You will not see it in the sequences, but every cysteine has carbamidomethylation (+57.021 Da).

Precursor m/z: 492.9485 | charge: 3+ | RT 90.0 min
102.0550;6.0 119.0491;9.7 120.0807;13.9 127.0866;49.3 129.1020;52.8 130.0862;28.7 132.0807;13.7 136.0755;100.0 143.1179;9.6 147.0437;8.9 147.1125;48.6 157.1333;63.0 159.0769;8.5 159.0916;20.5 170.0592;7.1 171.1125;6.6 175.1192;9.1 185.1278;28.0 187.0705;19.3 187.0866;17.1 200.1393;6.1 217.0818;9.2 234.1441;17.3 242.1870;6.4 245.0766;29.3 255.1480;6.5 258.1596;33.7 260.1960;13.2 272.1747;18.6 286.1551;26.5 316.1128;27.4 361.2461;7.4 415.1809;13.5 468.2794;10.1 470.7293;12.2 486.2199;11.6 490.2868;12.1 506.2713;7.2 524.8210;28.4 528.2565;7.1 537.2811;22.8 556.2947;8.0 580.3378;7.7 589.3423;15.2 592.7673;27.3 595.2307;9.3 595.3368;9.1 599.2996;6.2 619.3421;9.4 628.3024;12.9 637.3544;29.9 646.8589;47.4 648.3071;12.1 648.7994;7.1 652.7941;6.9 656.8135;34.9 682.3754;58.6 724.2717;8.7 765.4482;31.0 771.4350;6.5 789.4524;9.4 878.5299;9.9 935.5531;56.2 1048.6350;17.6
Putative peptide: LADELGIKFETIK
Probability: 0.99
Could also be: -
Formula: C68H113N15O21; Theoretical neutral mass: 1475.8235 Da; Bond coverage: 12 of 12; Protein match: Signal peptide peptidase (BATR1942_12500, A0ABM5M090); Residues: 181-193; Species: Bacillus atrophaeus
Peak labels: 102.0550 is Imm-E, 120.0807 is Imm-F, 129.1020 is y1-H2O, 130.0862 is y1-NH3, 143.1179 is int LG-CO, 147.1125 is y1, 157.1333 is a2, 159.0769 is int AD-CO, 171.1125 is int LG, 185.1278 is b2, 187.0705 is int AD, 217.0818 is int DE-CO, 242.1870 is y2-H2O, 245.0766 is int DE, 260.1960 is y2, 316.1128 is int ADE, 361.2461 is y3, 415.1809 is int DELG, 468.2794 is y8++, 490.2868 is y4, 524.8210 is y9++, 580.3378 is y10-H2O++, 589.3423 is y10++, 599.2996 is b6, 619.3421 is y5-H2O, 637.3544 is y5, 646.8589 is y11++, 682.3754 is y12++, 765.4482 is y6, 878.5299 is y7, 935.5531 is y8, 1048.6350 is y9

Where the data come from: Source species: Bacillus atrophaeus ATCC 9372. Shotgun proteomics was used to catalogue the proteome of Bacillus atrophaeus spores, a biological indicator used to test decontamination procedures. Four spore protein samples were analysed. The protein sample was treated with trypsin for digestion. The mass spectrometer was Q Exactive HF.